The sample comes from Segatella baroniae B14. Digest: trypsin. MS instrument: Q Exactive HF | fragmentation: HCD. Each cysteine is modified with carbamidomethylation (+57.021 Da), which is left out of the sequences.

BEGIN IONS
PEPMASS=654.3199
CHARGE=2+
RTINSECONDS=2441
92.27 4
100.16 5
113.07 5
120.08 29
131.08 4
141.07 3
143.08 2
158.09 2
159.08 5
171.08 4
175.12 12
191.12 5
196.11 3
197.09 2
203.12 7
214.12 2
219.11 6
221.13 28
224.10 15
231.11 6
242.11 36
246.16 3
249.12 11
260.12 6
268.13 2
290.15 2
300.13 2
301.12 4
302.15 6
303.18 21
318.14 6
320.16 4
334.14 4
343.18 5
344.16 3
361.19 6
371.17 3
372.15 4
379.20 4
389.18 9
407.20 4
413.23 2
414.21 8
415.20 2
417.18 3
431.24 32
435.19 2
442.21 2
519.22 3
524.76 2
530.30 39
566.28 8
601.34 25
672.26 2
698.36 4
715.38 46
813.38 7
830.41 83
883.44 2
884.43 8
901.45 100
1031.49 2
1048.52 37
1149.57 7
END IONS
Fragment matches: 175.12 = y1 +R, 246.16 = y2 +A, 303.18 = y3 +G, 431.24 = y4 +Q, 530.30 = y5 +V, 601.34 = y6 +A, 715.38 = y7 +N, 830.41 = y8 +D, 901.45 = y9 +A, 1048.52 = y10 +F, 524.76 = y10++, 1149.57 = y11 +T, 159.08 = b2 +AS, 260.12 = b3 +T, 158.09 = y1-NH3, 413.23 = y4-H2O, 414.21 = y4-NH3, 698.36 = y7-NH3, 813.38 = y8-NH3, 883.44 = y9-H2O, 884.43 = y9-NH3, 1031.49 = y10-NH3, 566.28 = y11-H2O++, 141.07 = b2-H2O, 242.11 = b3-H2O, 389.18 = b4-H2O, 131.08 = a2, 191.12 = internal FA-CO, 219.11 = internal FA, 221.13 = internal TF-CO, 231.11 = internal TF-H2O, 249.12 = internal TF, 301.12 = internal ADN, 302.15 = internal TFA-H2O, 320.16 = internal TFA, 334.14 = internal FAD, 372.15 = internal ADNA, 435.19 = internal TFAD, 120.08 = Imm-F
ID: ASTFADNAVQGAR - 0.99
Modified residues: none | Molecular formula: C54H86N18O20 | Calculated monoisotopic mass: 1306.6266 Da | Cleavages seen: 11 of 12 | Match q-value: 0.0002 | From protein: Alpha-2-macroglobulin family N-region (PBR_0909, D8DVA9) | Taxon: Segatella baroniae | Neutral mass: 1306.625 Da | Stretches of unproven order: A1-S2